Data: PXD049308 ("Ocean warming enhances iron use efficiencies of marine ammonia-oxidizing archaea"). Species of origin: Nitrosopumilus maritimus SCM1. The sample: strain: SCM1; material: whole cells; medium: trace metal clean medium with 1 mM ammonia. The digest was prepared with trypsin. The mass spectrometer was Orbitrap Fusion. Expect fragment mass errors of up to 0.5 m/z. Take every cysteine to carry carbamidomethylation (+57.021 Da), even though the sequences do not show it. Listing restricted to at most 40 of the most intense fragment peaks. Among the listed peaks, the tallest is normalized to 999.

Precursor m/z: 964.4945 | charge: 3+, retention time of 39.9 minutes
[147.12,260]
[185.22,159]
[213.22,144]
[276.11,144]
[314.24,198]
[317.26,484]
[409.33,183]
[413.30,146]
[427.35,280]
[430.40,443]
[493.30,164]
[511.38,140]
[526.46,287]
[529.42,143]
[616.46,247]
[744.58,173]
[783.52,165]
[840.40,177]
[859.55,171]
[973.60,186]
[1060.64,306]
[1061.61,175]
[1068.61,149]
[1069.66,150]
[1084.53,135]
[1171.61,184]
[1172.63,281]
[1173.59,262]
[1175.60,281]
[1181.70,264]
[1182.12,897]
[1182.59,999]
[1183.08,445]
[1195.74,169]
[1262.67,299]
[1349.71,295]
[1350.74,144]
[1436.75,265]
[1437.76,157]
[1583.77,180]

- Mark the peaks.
  147.12 [y1 +K]; 317.26 [y3 +GI]; 430.40 [y4 +I]; 529.42 [y5 +V]; 616.46 [y6 +S]; 744.58 [y7 +Q]; 859.55 [y8 +D]; 973.60 [y9 +N]; 1060.64 [y10 +S]; 1175.60 [y11 +D]; 1262.67 [y12 +S]; 1349.71 [y13 +S]; 1436.75 [y14 +S]; 1583.77 [y15 +F]; 213.22 [b2 +IV]; 314.24 [b3 +T]; 427.35 [b4 +L]; 526.46 [b5 +V]; 783.52 [b7 +EQ]; 1195.74 [b12]; 1182.12 [b23++]; 413.30 [y4-NH3]; 511.38 [y5-H2O]; 409.33 [b4-H2O]; 185.22 [a2]; 1061.61 [y10 13C]; 1350.74 [y13 13C]; 1437.76 [y14 13C]

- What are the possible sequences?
  1. IVTLVEQGPNSGIFSSSDSNDQSVIGIK 99%

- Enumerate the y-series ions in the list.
  y1, y3, y4, y5, y6, y7, y8, y9, y10, y11, y12, y13, y14 and y15.

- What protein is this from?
  Peptidase (Nmar_0333, A9A445), residues 324 to 351.